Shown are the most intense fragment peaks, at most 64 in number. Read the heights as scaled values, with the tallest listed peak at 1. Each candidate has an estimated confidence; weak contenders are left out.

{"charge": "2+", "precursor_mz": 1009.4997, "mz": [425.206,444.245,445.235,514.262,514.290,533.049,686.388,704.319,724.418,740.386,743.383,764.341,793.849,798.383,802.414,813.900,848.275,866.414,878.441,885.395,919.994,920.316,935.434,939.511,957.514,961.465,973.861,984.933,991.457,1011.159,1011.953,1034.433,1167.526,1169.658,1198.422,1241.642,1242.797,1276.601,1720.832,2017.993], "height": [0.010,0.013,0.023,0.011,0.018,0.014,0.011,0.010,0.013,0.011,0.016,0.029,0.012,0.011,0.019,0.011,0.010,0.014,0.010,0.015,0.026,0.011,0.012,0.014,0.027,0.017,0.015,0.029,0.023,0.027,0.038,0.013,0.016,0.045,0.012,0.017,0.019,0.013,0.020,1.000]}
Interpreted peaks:
445.235  y5
991.457  y10
1276.601  y12
802.414  y15++
514.262  b4
Best match: IWDVVEK[hydroxyisobutyryl]ADIGC[Carbamidomethyl]TPGSGK
Match confidence: long shot
Next best: IWDVVEKADIGC[Carbamidomethyl]TPGSGK[hydroxyisobutyryl] [long shot]
Positional isomers that this scan does not fully resolve.
Neutral mass: 2016.985 Da

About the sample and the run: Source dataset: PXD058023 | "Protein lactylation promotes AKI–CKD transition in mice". In terms of species, the sample is from Mus musculus. Kidney tissue ground in liquid nitrogen and lysed in 8 M urea with deacetylase inhibitors (NAM, TSA). Proteins reduced with DTT, alkylated with iodoacetamide and digested with trypsin. Lactyl-lysine peptides enriched, analysed by LC-MS/MS on a timsTOF Pro. Recorded for this sample: material: kidney. The proteins had been digested by trypsin. The measurements were made on timsTOF Pro. Charge deconvolution was applied to those fragments whose charge was readable.